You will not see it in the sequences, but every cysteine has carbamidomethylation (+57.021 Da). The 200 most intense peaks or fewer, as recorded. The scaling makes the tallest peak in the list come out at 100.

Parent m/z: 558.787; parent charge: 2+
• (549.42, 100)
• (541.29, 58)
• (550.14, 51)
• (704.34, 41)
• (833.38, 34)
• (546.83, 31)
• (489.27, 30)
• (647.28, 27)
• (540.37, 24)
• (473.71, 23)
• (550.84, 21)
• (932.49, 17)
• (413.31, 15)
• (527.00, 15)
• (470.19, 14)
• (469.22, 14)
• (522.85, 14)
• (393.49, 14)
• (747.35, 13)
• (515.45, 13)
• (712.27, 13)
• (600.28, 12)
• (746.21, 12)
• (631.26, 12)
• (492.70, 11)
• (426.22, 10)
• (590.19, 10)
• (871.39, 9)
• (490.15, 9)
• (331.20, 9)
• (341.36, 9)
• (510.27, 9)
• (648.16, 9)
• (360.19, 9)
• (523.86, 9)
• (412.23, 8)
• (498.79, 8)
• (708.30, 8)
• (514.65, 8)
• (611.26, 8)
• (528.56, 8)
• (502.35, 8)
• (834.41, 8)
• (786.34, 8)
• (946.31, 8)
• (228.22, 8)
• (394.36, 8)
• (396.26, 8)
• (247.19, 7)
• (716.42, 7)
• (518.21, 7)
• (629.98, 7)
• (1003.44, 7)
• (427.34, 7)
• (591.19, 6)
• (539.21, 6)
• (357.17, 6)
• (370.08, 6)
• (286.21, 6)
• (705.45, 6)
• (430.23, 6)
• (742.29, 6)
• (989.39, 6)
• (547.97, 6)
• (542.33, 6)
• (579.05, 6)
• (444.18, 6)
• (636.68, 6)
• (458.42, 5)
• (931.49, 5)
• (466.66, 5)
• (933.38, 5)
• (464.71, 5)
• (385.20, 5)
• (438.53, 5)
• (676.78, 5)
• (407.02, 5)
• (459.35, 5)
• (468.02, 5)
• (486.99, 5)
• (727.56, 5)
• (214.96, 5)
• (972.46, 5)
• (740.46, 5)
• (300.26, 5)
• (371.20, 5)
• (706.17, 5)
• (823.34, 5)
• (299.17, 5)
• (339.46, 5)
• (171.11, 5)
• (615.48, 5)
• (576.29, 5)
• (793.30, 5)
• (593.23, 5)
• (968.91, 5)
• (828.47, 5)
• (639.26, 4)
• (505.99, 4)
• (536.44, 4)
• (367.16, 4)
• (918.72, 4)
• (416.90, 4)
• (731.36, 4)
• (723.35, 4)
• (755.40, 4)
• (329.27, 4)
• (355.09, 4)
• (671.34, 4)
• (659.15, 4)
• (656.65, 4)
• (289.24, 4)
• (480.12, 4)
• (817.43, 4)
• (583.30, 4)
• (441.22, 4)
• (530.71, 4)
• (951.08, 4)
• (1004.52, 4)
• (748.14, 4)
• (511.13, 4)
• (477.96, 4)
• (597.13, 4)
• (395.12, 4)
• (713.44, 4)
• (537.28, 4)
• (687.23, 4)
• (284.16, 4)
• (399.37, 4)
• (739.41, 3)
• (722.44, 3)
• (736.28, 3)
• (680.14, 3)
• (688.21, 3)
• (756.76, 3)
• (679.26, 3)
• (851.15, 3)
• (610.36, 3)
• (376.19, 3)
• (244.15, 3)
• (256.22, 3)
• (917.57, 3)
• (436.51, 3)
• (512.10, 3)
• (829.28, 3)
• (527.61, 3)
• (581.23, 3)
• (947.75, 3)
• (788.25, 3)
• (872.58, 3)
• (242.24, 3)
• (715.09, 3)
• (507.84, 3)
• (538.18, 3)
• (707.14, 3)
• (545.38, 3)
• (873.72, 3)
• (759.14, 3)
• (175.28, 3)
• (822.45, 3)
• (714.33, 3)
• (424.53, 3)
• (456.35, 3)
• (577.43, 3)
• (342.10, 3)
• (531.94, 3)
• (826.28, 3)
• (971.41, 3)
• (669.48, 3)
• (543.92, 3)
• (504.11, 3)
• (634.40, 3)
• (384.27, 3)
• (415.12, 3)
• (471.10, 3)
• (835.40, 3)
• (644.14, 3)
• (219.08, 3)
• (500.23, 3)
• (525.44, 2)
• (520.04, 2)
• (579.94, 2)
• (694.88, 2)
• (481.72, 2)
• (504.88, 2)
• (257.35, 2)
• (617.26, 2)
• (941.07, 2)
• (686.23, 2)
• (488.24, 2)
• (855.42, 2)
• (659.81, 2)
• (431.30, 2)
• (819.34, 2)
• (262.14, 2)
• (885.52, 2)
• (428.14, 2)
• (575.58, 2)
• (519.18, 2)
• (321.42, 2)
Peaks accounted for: 289.24 (y2), 360.19 (y3), 489.27 (y4), 590.19 (y5), 704.34 (y6), 833.38 (y7), 473.71 (y8 2+), 1003.44 (y9), 171.11 (b2), 284.16 (b3), 413.31 (b4), 828.47 (b8), 510.27 (b5-NH3), 610.36 (b6-H2O), 739.41 (b7-H2O), 256.22 (a3), 549.42 (prec-H2O 2+), 490.15 (y4 isotope), 511.13 (b5-NH3 isotope), 705.45 (y6 isotope), 834.41 (y7 isotope), 1004.52 (y9 isotope)
Best candidate: IGLENTEANR
ID confidence: confident, 99%
Monoisotopic mass: 1115.5571 Da | Bond coverage: 8 of 9 | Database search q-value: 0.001 | Neutral mass: 1115.559 Da | Termini: one end was not made by the enzyme | Residues the ladder does not order: N9-R10

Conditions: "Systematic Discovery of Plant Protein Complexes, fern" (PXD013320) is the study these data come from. Organism(s): Ceratopteris richardii. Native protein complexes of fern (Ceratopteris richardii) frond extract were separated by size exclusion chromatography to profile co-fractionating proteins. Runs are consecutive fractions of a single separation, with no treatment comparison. Sample conditions: run type: fraction series; material: frond extract; extract: native extract, size exclusion chromatography. The protease here was trypsin. Which instrument? Orbitrap Fusion. The fragment scans are low resolution (about ±0.5 m/z).